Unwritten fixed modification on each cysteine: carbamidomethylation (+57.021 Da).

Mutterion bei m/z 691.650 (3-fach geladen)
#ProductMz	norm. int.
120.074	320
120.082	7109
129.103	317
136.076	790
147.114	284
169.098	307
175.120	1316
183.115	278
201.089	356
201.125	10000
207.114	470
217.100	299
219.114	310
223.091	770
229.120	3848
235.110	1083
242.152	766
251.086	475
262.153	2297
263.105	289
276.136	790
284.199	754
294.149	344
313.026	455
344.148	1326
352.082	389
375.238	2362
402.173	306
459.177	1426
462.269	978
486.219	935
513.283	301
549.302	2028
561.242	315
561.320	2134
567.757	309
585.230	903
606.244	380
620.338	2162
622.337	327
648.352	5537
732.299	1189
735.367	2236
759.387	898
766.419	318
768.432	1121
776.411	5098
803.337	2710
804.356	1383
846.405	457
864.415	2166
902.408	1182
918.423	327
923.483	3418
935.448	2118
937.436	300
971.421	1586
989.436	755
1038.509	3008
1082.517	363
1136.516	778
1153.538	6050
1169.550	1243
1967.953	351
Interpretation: (carb)-ANDQDFAVSFAEDASSSLR
Confidence: 0.99
Also possible: none
Modifications: carbamylation on the N-terminus; Calculated mass: 2071.9083 Da; Intensity explained: 26%; Cleavages seen: 10 of 18; Source protein: Defensin-6 (DEFA6, Q01524); Protein's organism: Homo sapiens; Neutral mass: 2071.928 Da
Labelled peaks:
* 175.120 = y(1)
* 375.238 = y(3)
* 462.269 = y(4)
* 549.302 = y(5)
* 620.338 = y(6)
* 735.367 = y(7)
* 864.415 = y(8)
* 935.448 = y(9)
* 1082.517 = y(10)
* 1169.550 = y(11)
* 846.405 = y(8)-H2O
* 918.423 = y(9)-NH3
* 120.082 = F immonium

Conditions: The biological material was derived from Homo sapiens. MS/MS fragmentation: HCD.